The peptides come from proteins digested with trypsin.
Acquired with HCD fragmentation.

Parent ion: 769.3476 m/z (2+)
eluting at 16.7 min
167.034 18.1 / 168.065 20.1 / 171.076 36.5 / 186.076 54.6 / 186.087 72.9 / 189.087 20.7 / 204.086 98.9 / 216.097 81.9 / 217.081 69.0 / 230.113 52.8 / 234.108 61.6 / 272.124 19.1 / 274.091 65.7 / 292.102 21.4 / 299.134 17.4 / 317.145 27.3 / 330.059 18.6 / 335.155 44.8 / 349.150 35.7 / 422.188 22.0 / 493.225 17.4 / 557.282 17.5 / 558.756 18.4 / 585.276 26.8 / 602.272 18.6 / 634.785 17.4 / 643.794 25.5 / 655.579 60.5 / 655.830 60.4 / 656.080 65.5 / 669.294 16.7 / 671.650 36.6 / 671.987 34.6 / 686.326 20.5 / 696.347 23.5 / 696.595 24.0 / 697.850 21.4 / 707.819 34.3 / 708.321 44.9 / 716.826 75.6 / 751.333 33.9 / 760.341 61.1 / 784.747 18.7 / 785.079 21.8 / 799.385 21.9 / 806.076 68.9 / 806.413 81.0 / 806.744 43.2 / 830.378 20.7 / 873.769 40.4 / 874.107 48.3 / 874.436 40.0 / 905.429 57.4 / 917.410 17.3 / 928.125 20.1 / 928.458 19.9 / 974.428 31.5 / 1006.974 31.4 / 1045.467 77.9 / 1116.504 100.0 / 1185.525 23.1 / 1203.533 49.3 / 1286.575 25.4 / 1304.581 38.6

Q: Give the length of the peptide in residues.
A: Residues: 16.

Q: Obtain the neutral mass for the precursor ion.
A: Computed: 1536.681 Da. Method: (m/z − 1.00728) × 2.

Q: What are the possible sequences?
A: GQYVHTGSSGAASTQS
Match confidence: very high, 99%

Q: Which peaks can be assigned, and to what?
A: y2 (234.108), y3 (335.155), y4 (422.188), y5 (493.225), y8 (708.321), b2 (186.087), b3 (349.150), b5 (585.276), b6 (686.326), b8 (830.378), b9 (917.410), b10 (974.428), b11 (1045.467), b12 (1116.504), b12^2+ (558.756), b13 (1203.533), b13^2+ (602.272), b14 (1304.581), b15^2+ (716.826), y2-18 (216.097), y2-17 (217.081), y3-18 (317.145), b6-17 (669.294), b13-18 (1185.525), b14-18 (1286.575), b14-18^2+ (643.794), b15-18^2+ (707.819), a5 (557.282), p-18^2+ (760.341), internal-ST-18 (171.076), internal-ST (189.087), internal-TQ (230.113)

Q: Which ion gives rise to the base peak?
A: The peak at m/z 1116.504 belongs to b12, i.e. the first 12 residues (GQYVHTGSSGAA), charge 1+.

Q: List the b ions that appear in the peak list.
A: b2, b3, b5, b6, b8, b9, b10, b11, b12, b13, b14 and b15.

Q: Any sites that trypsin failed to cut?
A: Missed cleavages: none.

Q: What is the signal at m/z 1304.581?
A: The m/z 1304.581 peak is b14, meaning the first 14 residues (GQYVHTGSSGAAST), charge 1+.